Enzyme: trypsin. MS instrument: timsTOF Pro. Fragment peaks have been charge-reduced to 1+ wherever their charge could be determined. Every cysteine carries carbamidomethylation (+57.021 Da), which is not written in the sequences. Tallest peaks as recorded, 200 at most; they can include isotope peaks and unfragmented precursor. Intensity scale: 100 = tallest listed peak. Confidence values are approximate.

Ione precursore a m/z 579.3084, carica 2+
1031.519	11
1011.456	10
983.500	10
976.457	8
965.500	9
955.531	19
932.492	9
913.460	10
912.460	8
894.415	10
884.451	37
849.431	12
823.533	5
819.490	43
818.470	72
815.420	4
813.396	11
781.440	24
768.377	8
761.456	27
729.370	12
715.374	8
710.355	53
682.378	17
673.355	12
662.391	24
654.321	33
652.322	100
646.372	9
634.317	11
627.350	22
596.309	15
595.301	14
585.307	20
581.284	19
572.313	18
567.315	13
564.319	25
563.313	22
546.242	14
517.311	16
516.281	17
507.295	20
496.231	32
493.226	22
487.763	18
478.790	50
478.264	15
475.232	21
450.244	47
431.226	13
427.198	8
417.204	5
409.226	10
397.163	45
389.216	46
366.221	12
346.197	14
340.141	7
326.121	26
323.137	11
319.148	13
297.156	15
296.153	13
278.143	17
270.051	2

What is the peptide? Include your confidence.
AMHGVVGPYVK, probability 0.99

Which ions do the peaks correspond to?
* 340.141 = b3
* 397.163 = b4
* 478.264 = y9++
* 496.231 = b5
* 563.313 = y5
* 595.301 = b6
* 634.317 = b7-H2O
* 652.322 = b7
* 662.391 = y6
* 761.456 = y7
* 818.470 = y8
* 894.415 = b9-H2O
* 955.531 = y9

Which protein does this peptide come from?
Phosphoglucomutase-1 (Pgm1, Q9D0F9), residues 224 to 234.